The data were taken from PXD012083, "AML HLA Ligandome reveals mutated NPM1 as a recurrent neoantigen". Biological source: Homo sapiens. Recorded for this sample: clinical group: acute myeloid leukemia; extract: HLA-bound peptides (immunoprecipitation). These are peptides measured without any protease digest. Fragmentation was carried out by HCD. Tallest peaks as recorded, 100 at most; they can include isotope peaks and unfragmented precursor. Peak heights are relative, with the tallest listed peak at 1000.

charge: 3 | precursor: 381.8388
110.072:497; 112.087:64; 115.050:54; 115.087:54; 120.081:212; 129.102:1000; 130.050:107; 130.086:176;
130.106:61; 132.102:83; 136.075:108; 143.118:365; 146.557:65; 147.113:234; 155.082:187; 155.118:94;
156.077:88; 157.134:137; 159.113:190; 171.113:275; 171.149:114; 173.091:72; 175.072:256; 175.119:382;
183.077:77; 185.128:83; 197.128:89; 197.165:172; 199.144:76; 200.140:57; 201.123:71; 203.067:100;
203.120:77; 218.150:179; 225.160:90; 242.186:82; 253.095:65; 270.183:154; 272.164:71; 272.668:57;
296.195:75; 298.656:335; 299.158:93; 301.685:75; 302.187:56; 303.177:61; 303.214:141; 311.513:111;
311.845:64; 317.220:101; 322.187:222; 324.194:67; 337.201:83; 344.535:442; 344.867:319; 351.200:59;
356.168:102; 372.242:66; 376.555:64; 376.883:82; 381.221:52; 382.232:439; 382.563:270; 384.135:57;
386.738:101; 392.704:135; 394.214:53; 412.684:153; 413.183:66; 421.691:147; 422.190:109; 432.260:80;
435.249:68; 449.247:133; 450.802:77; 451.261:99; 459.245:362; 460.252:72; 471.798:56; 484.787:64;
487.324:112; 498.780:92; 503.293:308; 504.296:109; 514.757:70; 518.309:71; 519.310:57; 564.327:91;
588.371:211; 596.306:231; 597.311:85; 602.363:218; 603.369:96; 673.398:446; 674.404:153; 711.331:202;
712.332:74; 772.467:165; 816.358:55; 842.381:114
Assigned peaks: 175.119 (y1), 322.187 (y2), 459.245 (y3), 596.306 (y4), 298.656 (y4^2+), 711.331 (y5), 356.168 (y5^2+), 842.381 (y6), 421.691 (y6^2+), 203.067 (b2), 412.684 (y6-H2O^2+), 175.072 (a2), 384.135 (MDH internal), 422.190 (HHF internal), 110.072 (immonium H), 112.087 (immonium R-NH3), 120.081 (immonium F), 299.158 (y4^2+ 13C), 413.183 (y6-H2O^2+ 13C), 460.252 (y3 13C), 597.311 (y4 13C), 712.332 (y5 13C)
Proposed peptide: DSVMDHHFR (confidence 0.99)
Elemental formula: C48H70N16O15S; Mass error: +1.6 ppm; Explained intensity: 27%; Protein's organism: Homo sapiens
Likely also present: EAAVVAVAEKR, 3+, precursor 381.56. Ions: 303.214 (y2), 503.293 (y4), 602.363 (y5), 673.398 (y6), 772.467 (y7)